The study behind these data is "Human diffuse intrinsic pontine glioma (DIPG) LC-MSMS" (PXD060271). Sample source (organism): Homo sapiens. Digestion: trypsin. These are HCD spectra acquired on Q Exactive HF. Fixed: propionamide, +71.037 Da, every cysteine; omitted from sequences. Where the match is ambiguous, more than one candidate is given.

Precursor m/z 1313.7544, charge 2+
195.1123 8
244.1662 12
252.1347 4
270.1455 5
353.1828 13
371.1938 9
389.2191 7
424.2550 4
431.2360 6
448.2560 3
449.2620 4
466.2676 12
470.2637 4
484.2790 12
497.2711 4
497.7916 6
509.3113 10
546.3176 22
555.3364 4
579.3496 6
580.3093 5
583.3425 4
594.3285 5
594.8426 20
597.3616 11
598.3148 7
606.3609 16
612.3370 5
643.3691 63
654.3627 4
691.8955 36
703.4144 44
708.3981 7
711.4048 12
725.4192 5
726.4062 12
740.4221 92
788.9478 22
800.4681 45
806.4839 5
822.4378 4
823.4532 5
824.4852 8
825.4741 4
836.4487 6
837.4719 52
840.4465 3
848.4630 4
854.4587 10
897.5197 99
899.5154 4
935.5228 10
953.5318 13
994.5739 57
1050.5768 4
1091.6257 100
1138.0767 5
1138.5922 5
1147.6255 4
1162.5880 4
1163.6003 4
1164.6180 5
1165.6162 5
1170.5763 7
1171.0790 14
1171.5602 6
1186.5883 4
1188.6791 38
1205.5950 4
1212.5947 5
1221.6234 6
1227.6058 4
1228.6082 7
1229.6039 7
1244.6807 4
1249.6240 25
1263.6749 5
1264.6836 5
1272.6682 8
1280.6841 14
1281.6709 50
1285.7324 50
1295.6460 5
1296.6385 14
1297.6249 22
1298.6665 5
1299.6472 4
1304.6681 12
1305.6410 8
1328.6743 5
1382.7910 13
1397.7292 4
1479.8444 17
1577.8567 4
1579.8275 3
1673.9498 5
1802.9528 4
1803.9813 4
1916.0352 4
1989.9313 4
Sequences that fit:
* GAVPTATIIEPPPPPPPPPPPPPPAPK | 0.90
PTMs: none
Formula: C127H196N28O32
Monoisotopic mass: 2625.4570 Da
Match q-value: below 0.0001
Order not fixed by the main ion series: G1-A6, P23-A25, P26-K27
Matched peaks:
ion	m/z
int. PP	195.11
y2	244.17
int. PTA-H2O	252.13
int. PTA	270.15
int. PTAT	371.19
int. PPPP	389.22
int. PTATI	484.28
b6	497.27
y5	509.31
b7-H2O	580.31
int. PTATII	597.36
b7	598.31
y6	606.36
y13 2+	643.37
y14 2+	691.90
y7	703.41
b8	711.40
y15 2+	740.42
y16 2+	788.95
y8	800.47
b9-H2O	806.48
b9	824.49
y17 2+	837.47
y9	897.52
b10-H2O	935.52
b10	953.53
y10	994.57
b11	1050.58
y11	1091.63
b12	1147.63
y12	1188.68
b13	1244.68
y13	1285.73
y14	1382.79
y15	1479.84
y17	1673.95